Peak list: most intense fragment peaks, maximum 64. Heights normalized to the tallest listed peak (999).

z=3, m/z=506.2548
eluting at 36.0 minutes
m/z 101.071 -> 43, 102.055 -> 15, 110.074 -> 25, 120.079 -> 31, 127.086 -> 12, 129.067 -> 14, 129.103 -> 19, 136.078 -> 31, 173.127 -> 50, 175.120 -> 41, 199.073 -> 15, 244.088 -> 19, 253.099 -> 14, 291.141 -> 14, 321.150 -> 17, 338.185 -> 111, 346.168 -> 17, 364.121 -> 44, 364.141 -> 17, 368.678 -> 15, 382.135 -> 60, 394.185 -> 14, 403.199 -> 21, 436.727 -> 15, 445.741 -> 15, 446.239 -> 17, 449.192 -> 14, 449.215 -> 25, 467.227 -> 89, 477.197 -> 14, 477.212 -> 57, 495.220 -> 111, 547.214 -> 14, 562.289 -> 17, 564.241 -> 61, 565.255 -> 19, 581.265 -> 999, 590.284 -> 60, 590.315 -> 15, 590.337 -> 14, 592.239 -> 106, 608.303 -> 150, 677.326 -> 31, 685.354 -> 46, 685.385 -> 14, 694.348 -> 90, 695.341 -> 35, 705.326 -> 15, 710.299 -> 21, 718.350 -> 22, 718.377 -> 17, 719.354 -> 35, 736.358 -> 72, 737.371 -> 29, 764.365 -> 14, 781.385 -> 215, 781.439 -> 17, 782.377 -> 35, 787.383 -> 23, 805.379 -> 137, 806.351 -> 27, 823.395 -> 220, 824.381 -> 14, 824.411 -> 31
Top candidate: EDHLLQSINEYR
Chance of being right: 0.99
PTMs: none
Precursor mass error: +7.1 ppm
Share of listed intensity explained: 78%
Cleavages seen: 9 of 11
Measured neutral mass: 1515.743 Da
Assigned peaks: immonium Q 101.071, a1 102.055, immonium H 110.074, immonium Y 136.078, y1 175.120, y4(2+) 291.141, y2-17 321.150, y2 338.185, b3-18 364.121, b6(2+) 368.678, b3 382.135, b7-18(2+) 403.199, y3-18 449.215, y3 467.227, b4-18 477.212, b4 495.220, y4-17 564.241, y4 581.265, b10(2+) 590.284, b5 608.303, y5-17 677.326, y11-18(2+) 685.354, y5 694.348, b6-18 718.350, b6 736.358, y6-17 764.365, y6 781.385, b7-18 805.379, b7 823.395

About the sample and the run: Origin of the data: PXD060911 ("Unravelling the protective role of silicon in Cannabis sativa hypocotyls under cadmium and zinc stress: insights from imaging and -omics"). The sample comes from Cannabis sativa. The sample: material: hypocotyl; treatment: cadmium + silicon. Peptides were produced with trypsin as the protease. Instrument and fragmentation method: TripleTOF 6600, CID.